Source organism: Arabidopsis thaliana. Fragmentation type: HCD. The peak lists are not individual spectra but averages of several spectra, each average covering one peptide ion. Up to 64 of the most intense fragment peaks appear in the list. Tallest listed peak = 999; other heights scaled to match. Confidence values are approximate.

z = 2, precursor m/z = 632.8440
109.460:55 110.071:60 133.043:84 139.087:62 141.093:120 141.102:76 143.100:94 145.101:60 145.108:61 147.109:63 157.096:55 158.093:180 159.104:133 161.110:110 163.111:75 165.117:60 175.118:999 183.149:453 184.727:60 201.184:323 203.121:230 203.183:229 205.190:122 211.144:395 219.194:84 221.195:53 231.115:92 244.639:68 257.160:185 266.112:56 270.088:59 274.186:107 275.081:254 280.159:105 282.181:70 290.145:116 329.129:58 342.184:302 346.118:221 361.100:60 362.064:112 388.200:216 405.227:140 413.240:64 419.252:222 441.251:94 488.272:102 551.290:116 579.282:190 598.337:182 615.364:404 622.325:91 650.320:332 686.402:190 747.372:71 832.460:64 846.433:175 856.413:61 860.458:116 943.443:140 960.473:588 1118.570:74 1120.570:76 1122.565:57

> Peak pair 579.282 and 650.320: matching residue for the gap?
The residue matching the gap of 71.038 is alanine (A), residue mass 71.037.

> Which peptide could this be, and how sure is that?
[iTRAQ8plex]-NC[Carbamidomethyl]APIMVR
P(correct): 0.99

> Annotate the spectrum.
133.043 (Imm-C(cam)), 158.093 (y_1-NH3), 175.118 (y_1), 257.160 (y_2-NH3), 274.186 (y_2), 282.181 (int API), 329.129 (int C[Carbamidomethyl]AP), 342.184 (int PIM), 388.200 (y_3-NH3), 405.227 (y_3), 419.252 (b_1), 441.251 (int PIMV), 551.290 (a_2), 579.282 (b_2), 598.337 (y_5-NH3), 615.364 (y_5), 622.325 (a_3), 650.320 (b_3), 686.402 (y_6), 747.372 (b_4), 832.460 (a_5), 846.433 (y_7), 860.458 (b_5)

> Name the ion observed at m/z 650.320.
What appears at m/z 650.320 is b_3, namely the first 3 residues (NCA), charge 1+.

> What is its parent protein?
L-ascorbate peroxidase 1, cytosolic (APX1, Q05431), residues 31 to 38.